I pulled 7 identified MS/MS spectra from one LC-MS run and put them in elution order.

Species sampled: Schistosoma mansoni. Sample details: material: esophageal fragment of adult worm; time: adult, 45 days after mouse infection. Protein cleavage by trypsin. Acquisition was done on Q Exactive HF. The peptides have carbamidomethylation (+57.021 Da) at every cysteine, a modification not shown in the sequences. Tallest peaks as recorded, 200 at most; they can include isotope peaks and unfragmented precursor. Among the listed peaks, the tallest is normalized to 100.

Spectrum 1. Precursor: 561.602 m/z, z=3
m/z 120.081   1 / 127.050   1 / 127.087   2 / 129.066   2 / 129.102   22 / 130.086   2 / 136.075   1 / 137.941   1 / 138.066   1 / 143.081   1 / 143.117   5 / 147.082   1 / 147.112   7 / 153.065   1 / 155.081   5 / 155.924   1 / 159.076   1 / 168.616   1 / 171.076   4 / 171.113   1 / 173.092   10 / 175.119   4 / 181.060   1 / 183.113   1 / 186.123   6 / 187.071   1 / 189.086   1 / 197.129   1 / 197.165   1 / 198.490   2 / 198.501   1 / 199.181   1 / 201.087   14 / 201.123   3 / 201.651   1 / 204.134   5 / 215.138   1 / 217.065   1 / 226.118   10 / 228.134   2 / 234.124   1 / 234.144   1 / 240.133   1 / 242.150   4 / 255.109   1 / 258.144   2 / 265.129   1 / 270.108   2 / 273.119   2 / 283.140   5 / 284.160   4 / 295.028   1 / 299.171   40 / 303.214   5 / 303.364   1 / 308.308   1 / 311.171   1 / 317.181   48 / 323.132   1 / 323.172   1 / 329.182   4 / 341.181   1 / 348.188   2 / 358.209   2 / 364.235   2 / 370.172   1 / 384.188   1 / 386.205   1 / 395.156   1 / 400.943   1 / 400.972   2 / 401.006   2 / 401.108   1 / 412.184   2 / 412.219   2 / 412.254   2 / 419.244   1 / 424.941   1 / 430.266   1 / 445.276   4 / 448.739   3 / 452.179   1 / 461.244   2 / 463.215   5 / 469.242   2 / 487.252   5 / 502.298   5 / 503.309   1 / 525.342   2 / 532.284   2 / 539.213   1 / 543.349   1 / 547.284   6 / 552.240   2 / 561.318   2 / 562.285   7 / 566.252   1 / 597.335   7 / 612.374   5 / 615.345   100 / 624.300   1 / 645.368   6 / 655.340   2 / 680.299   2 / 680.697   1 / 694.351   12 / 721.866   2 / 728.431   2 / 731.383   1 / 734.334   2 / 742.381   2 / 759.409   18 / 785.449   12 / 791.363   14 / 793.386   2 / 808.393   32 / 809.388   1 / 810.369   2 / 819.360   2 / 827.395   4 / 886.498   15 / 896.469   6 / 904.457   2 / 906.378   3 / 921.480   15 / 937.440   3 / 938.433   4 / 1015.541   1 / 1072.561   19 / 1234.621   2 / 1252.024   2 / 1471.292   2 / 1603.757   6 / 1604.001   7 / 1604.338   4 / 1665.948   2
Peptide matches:
- KLSTLSM[Oxidation]DGGDVDNSK	fairly high, 90%
Mods: oxidation on M7
Matched intensity: 13%
Bonds covered: 9 of 15
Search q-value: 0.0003
Identified fragments: 129.102 y1-H2O | 130.086 y1-NH3 | 147.112 y1 | 234.144 y2 | 348.188 y3 | 412.254 b4-H2O | 430.266 b4 | 463.215 y4 | 525.342 b5-H2O | 543.349 b5 | 612.374 b6-H2O | 734.334 y7 | 759.409 b7-H2O | 791.363 y8 | 906.378 y9
Likely also present: AEINFEDRK [z=2] - 201.087 b2 | 303.214 y2 | 547.284 y4 | 694.351 y5 | 808.393 y6 | 921.480 y7

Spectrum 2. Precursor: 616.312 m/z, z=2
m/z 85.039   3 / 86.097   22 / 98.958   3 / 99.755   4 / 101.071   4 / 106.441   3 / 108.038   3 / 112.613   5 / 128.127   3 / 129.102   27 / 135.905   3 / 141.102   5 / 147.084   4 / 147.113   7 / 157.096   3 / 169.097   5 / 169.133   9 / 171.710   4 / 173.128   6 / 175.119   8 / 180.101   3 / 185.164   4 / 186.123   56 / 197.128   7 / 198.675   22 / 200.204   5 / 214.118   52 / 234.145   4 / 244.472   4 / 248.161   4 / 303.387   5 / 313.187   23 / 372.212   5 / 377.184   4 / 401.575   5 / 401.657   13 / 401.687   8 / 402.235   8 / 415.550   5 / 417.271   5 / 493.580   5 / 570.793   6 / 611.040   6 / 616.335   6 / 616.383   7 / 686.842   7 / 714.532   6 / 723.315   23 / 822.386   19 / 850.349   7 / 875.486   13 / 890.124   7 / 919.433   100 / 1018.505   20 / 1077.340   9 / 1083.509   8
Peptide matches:
- NVVPVSEADSSK	high, 99%
Mods: none
Matched intensity: 56%
Bonds covered: 6 of 11
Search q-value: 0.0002
Identified fragments: 129.102 y1-H2O | 147.113 y1 | 169.133 int(VP-CO) | 186.123 a2 | 197.128 int(VP) | 214.118 b2 | 234.145 y2 | 313.187 b3 | 723.315 y7 | 822.386 y8 | 919.433 y9 | 1018.505 y10

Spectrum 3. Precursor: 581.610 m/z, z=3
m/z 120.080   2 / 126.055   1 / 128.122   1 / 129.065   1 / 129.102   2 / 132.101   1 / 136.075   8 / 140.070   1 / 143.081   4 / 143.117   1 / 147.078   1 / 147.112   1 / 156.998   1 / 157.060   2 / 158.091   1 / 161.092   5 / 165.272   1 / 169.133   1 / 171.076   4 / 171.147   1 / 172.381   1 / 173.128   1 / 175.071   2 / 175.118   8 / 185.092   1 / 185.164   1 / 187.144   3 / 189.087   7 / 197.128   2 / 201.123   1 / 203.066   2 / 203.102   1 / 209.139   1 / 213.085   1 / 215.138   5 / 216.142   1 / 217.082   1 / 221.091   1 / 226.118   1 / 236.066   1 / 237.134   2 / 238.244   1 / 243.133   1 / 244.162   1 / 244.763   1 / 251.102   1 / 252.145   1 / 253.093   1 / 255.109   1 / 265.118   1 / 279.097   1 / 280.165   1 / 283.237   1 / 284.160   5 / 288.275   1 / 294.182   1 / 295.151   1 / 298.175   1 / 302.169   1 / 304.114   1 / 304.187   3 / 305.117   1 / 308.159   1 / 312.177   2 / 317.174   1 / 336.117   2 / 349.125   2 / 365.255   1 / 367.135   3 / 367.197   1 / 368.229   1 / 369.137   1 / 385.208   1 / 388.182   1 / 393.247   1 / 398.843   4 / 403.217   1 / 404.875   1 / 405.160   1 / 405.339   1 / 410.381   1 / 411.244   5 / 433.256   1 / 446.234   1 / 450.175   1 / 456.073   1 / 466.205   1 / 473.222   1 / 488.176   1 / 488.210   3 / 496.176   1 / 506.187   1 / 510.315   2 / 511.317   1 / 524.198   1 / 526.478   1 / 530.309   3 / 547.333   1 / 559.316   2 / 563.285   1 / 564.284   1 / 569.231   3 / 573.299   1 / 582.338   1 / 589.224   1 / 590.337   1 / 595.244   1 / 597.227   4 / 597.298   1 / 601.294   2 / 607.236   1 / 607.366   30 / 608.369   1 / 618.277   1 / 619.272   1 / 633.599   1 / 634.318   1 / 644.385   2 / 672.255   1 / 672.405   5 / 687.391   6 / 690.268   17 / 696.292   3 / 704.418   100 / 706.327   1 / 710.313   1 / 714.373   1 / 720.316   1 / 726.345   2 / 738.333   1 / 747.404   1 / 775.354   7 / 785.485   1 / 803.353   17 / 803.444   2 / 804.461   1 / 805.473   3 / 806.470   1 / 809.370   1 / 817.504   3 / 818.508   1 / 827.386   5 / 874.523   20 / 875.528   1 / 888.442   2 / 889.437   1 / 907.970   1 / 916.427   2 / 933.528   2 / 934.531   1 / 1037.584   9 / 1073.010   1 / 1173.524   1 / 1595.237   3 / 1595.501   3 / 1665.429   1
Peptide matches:
- SDTDRDILTENDHVL	fairly high, 90%
Mods: none
Matched intensity: 15%
Bonds covered: 9 of 14
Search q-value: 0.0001
Identified fragments: 132.101 y1 | 175.071 a2 | 203.066 b2 | 304.114 b3 | 305.117 b3 isotope | 368.229 y3 | 597.298 y5 | 672.255 b6-H2O | 690.268 b6 | 726.345 y6 | 775.354 a7 | 803.353 b7 | 809.370 y7-H2O | 827.386 y7 | 888.442 a8 | 916.427 b8
Likely also present: STITSTDYGLPPVVHR [z=3] - 175.118 y1 | 189.087 b2 | 302.169 b3 | 312.177 y2 | 403.217 b4 | 411.244 y3 | 510.315 y4 | 607.366 y5 | 704.418 y6 | 706.327 b7 | 817.504 y7 | 874.523 y8 | 1037.584 y9

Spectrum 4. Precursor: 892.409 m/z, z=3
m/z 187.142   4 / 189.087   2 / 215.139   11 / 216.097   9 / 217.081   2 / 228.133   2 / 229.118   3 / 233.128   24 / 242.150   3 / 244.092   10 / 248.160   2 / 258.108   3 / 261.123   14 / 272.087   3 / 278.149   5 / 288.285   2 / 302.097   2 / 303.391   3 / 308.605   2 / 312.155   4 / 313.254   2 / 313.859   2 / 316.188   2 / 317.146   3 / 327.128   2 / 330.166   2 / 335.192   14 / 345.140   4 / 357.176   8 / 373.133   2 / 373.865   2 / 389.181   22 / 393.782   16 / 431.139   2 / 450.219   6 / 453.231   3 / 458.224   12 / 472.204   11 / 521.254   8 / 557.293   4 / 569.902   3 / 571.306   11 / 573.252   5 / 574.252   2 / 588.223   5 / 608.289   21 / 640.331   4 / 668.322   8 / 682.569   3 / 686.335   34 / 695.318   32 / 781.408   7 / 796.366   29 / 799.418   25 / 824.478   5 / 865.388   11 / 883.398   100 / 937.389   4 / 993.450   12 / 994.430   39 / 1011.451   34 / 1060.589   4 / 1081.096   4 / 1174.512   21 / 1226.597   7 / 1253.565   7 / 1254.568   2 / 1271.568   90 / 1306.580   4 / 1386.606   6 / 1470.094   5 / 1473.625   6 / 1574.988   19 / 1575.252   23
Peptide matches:
- LTDQLDITNTSSDPYQSTSSADSTK	high, 99%
Mods: none
Matched intensity: 81%
Bonds covered: 19 of 24
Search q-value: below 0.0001
Identified fragments: 187.142 a2 | 189.087 int(TS) | 215.139 b2 | 216.097 int(TN) | 217.081 int(TD) | 229.118 int(LD) | 233.128 int(PY-CO) | 242.150 int(QL) | 244.092 int(DQ) | 248.160 y2 | 261.123 int(PY) | 312.155 b3-H2O | 317.146 int(TNT) | 327.128 int(TDQ-H2O) | 330.166 b3 | 335.192 y3 | 345.140 int(TDQ) | 357.176 int(DQL) | 389.181 int(PYQ) | 450.219 y4 | 458.224 b4 | 472.204 int(DQLD) | 521.254 y5 | 571.306 b5 | 608.289 y6 | 668.322 b6-H2O | 686.335 b6 | 695.318 y7 | 781.408 b7-H2O | 796.366 y8 | 799.418 b7 | 865.388 y9-H2O | 883.398 y9 | 993.450 y10-H2O | 994.430 y10-NH3 | 1011.451 y10 | 1174.512 y11 | 1253.565 y12-H2O | 1254.568 y12-H2O isotope | 1271.568 y12 | 1386.606 y13 | 1473.625 y14

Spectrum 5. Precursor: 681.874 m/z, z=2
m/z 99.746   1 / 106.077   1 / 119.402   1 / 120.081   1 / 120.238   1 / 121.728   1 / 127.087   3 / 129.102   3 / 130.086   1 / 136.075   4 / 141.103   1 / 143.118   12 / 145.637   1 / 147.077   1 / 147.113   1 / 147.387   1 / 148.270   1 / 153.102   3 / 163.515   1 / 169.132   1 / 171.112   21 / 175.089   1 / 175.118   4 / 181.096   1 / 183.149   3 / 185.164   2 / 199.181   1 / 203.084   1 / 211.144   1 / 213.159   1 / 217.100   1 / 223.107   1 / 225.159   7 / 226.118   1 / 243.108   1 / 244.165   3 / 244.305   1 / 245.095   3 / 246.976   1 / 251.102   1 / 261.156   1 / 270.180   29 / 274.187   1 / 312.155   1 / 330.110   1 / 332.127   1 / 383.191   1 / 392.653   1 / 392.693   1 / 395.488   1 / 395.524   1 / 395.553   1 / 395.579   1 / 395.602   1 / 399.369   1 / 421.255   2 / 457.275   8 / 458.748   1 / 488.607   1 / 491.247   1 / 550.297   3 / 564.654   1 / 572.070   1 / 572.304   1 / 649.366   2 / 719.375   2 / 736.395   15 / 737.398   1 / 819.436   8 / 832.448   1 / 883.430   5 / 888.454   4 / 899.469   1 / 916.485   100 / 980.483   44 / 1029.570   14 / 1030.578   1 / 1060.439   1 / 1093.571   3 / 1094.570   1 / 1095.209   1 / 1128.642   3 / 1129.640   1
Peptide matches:
- GIVLPM[Oxidation]SVEFVR	high, 99%
Mods: oxidation on M6
Matched intensity: 81%
Bonds covered: 10 of 11
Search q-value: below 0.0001
Identified fragments: 120.081 F immonium | 143.118 a2 | 153.102 b2-H2O | 171.112 b2 | 175.118 y1 | 183.149 int(LP-CO) | 185.164 int(IV-CO) | 211.144 int(LP) | 213.159 int(IV) | 217.100 int(PM[Oxidation]-CO) | 245.095 int(PM[Oxidation]) | 270.180 b3 | 274.187 y2 | 332.127 int(PM[Oxidation]S) | 421.255 y3 | 550.297 y4 | 649.366 y5 | 719.375 y6-NH3 | 736.395 y6 | 737.398 y6 isotope | 819.436 y7-CH4SO | 883.430 y7 | 916.485 y8-CH4SO | 980.483 y8 | 1029.570 y9-CH4SO | 1030.578 y9-CH4SO isotope | 1093.571 y9 | 1094.570 y9 isotope | 1128.642 y10-CH4SO | 1129.640 y10-CH4SO isotope

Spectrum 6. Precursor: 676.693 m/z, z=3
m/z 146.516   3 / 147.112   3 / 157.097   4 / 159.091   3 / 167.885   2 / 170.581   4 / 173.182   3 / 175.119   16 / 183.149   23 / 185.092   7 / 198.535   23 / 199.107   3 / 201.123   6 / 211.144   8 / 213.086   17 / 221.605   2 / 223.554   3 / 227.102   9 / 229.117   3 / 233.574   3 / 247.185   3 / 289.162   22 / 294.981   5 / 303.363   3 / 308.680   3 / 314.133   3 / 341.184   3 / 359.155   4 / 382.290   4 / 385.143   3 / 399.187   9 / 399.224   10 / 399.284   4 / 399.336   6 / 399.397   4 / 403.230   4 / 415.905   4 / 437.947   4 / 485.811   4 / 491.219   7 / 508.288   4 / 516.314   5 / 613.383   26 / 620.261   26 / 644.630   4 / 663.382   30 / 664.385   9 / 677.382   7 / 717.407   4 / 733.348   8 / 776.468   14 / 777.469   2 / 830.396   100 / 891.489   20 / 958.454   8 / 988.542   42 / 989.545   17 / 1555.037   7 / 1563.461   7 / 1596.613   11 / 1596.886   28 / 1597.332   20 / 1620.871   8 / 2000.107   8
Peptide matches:
- GVTEQLVSPEPDIFIVER	fairly high, 90%
Mods: none
Matched intensity: 25%
Bonds covered: 8 of 17
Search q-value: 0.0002
Identified fragments: 157.097 b2 | 175.119 y1 | 314.133 int(SPE) | 359.155 int(TEQ) | 403.230 y3 | 516.314 y4 | 663.382 y5 | 664.385 y5 isotope | 776.468 y6 | 777.469 y6 isotope | 891.489 y7 | 988.542 y8 | 989.545 y8 isotope

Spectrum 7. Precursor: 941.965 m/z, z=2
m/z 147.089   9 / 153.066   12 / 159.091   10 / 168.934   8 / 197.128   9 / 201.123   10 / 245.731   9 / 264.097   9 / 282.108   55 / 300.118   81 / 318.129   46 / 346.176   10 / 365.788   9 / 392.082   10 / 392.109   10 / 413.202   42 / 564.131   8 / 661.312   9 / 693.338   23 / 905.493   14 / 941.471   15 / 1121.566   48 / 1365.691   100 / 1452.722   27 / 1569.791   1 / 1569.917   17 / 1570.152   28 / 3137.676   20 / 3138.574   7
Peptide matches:
- [Acetyl]-SSTLSPFTDLVDSSSLGK	fairly high, 90%
Mods: acetylation on the N-terminus
Matched intensity: 61%
Bonds covered: 6 of 17
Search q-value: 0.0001
Identified fragments: 201.123 int(LS) | 300.118 b3-H2O | 318.129 b3 | 346.176 int(PFT) | 413.202 b4-H2O | 693.338 y7 | 905.493 y9 | 1121.566 y11 | 1365.691 y13 | 1452.722 y14